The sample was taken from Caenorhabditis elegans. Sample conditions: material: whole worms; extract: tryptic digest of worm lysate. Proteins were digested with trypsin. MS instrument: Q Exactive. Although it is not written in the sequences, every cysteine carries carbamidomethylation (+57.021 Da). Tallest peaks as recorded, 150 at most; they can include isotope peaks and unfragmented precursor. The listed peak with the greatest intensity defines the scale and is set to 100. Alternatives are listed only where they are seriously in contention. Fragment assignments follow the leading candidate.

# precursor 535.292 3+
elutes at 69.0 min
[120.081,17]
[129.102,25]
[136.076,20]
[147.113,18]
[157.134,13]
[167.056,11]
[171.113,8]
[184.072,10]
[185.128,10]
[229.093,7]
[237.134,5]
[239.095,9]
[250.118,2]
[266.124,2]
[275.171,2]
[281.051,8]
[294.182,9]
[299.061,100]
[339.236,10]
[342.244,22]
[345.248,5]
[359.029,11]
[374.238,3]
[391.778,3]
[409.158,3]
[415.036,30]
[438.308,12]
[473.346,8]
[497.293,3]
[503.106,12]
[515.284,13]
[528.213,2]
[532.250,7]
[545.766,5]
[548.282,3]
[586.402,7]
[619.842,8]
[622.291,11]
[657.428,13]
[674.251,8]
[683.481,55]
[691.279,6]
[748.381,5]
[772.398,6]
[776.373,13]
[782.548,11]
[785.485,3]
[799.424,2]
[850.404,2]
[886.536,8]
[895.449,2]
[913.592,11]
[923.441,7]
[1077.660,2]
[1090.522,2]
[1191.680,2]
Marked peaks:
- y(1), 147.113
- y(3), 345.248
- y(4), 473.346
- y(6), 683.481
- y(6)++, 342.244
- y(7), 782.548
- y(7)++, 391.778
- y(8), 913.592
- b(2), 229.093
- b(5), 528.213
- b(6), 691.279
- y(1)-H2O, 129.102
- b(6)-NH3, 674.251
- int PIK, 339.236
- int VPIK, 438.308
- imm Y, 136.076
What it could be: {"NNGQNYMVPIKVVK": "99%"}
Mods: none
Molecular formula: C71H118N20O20S
Monoisotopic mass: 1602.8552 Da
Intensity explained: 36%
Cleavages seen: 8 of 13
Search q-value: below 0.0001
Order not fixed by the main ion series: G3-N5, P9-I10